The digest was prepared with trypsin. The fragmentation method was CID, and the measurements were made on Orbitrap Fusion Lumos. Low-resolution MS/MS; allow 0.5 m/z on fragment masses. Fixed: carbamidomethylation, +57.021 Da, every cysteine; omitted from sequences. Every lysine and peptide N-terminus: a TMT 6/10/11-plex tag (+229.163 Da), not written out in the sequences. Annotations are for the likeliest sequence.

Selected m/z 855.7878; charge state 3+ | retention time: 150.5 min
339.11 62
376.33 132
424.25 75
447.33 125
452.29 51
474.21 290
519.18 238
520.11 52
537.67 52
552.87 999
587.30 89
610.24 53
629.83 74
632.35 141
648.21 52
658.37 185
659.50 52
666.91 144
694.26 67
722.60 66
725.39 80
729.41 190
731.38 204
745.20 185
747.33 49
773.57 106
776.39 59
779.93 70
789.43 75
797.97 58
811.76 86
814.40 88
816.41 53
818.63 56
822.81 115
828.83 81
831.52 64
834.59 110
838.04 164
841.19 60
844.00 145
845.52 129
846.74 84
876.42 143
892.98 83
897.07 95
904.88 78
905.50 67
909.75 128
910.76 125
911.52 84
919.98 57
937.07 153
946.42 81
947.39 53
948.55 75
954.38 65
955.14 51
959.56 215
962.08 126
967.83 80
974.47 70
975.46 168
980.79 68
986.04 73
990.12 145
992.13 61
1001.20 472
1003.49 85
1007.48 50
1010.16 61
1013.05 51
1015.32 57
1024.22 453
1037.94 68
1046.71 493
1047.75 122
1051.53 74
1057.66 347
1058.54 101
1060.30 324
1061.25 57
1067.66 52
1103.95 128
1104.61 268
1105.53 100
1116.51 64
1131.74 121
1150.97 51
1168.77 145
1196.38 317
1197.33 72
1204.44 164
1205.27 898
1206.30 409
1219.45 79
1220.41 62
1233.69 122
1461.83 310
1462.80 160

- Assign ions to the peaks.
  519.18: y4+
648.21: y5+
747.33: y6+
666.91: y9++
1461.83: y10+
845.52: y12++
990.12: y15++
1046.71: y16++
1103.95: y17++
474.21: b2+
587.30: b3+
658.37: b4+
729.41: b5+
876.42: b6+
975.46: b7+
1233.69: b9+
959.56: b13++
1024.22: b14++
1067.66: b15++
1131.74: b16++
1196.38: b17++
552.87: y7++ or b8++
731.38: y10++ or b11++
1104.61: y7+ or b8+
520.11: y4+ 13C
659.50: b4+ 13C
1462.80: y10+ 13C

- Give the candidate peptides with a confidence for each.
  EDLAAFVEELDKVESQER
Confidence: secure

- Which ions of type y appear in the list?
  y4, y5, y6, y9, y10, y12, y15, y16 and y17.

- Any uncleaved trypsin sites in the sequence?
  1 missed: after K12.